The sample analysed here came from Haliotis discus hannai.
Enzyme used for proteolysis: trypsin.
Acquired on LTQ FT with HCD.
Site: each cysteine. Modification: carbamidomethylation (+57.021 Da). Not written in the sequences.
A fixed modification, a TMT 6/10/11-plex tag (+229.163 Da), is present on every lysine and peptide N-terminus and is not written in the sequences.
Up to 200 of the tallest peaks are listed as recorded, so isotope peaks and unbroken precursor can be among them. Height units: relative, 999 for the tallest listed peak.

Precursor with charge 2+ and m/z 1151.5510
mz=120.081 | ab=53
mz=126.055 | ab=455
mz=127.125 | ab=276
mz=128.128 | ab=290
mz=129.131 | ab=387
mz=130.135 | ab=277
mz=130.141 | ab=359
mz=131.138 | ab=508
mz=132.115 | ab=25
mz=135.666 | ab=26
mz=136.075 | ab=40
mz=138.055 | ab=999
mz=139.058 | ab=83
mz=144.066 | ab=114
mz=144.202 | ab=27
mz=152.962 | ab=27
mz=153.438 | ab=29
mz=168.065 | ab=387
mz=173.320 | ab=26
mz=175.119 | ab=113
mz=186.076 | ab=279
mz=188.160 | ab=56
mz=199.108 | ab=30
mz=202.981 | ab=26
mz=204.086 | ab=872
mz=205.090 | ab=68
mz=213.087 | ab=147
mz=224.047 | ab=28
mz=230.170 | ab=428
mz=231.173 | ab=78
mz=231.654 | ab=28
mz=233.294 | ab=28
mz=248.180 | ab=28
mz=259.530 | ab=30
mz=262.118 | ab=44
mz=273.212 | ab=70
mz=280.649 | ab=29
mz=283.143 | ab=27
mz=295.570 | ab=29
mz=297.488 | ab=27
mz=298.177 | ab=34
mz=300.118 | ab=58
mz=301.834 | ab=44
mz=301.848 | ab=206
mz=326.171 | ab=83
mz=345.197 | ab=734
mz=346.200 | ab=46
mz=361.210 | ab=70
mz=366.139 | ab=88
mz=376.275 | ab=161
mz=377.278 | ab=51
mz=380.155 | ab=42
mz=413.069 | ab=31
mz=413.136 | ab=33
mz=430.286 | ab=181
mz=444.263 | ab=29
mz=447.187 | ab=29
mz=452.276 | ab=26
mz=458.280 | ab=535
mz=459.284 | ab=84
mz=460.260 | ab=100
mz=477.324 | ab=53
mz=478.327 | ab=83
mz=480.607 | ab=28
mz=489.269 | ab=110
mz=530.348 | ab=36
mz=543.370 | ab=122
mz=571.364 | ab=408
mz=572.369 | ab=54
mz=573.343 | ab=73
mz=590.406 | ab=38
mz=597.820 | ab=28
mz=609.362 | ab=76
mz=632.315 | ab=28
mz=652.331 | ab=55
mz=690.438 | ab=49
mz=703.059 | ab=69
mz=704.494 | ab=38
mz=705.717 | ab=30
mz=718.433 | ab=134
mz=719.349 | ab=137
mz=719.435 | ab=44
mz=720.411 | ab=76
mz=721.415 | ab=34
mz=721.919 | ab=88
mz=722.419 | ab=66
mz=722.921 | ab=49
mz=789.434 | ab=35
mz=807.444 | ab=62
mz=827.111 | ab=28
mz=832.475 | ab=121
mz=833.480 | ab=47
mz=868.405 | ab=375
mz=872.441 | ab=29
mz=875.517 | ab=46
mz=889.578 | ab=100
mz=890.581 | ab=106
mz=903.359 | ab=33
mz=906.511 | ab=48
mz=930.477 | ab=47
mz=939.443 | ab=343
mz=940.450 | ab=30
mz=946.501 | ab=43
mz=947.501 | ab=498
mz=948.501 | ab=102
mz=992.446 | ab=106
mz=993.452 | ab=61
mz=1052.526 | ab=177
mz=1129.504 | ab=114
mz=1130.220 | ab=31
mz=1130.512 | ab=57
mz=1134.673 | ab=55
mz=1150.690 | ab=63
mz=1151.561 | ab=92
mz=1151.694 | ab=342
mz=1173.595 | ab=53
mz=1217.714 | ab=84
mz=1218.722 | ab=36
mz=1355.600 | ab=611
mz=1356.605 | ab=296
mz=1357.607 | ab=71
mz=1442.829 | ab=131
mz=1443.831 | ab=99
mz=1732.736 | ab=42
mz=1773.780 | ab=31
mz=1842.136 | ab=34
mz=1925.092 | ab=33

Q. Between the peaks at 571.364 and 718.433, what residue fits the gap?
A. The two peaks differ by 147.069; this matches phenylalanine (F), residue mass 147.068.

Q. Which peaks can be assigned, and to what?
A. 175.119 = y1 +R | 632.315 = y4 +FFY | 719.349 = y5 +S | 992.446 = y8 +GSE | 1129.504 = y9 +H | 1355.600 = y11 +PE | 345.197 = b1 +D | 458.280 = b2 +L | 571.364 = b3 +L | 718.433 = b4 +F | 832.475 = b5 +N | 947.501 = b6 +D | 1173.595 = b8 +PE | 930.477 = b6-17 | 430.286 = a2 | 543.370 = a3 | 690.438 = a4 | 120.081 = immonium F | 136.075 = immonium Y | 230.170 = tag ion | 127.125 = reporter ion | 128.128 = reporter ion | 129.131 = reporter ion | 130.135 = reporter ion | 130.141 = reporter ion | 131.138 = reporter ion | 231.173 = tag ion isotope | 346.200 = b1 isotope | 459.284 = b2 isotope | 572.369 = b3 isotope | 719.435 = b4 isotope | 833.480 = b5 isotope | 948.501 = b6 isotope | 993.452 = y8 isotope | 1130.512 = y9 isotope | 1356.605 = y11 isotope | 1357.607 = y11 2nd isotope

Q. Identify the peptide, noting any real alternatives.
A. DLLFNDPEHGSESFFYR (very high)

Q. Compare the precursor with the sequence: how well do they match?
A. We calculate m/z 1151.5525, so the error is -1.3 ppm.

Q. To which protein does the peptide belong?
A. Hemocyanin type 1 (A0A7R6RYX0), residues 2651 to 2667.